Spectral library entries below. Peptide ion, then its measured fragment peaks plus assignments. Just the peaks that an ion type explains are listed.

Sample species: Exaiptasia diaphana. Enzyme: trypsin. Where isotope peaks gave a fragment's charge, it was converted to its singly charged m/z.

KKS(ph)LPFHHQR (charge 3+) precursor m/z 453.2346
* 110.072 (int. 968) (imm H)
* 129.103 (int. 867) (b2^2+)
* 175.119 (int. 203) (y1)
* 289.152 (int. 281) (y4^2+)
* 411.213 (int. 539) (y6^2+)
* 440.237 (int. 1000) (y3)
* 502.265 (int. 273) (y8-H3PO4^2+)
* 577.297 (int. 232) (y4)
* 615.299 (int. 109) (y9^2+)
* 821.419 (int. 613) (y6)
Probability: 99%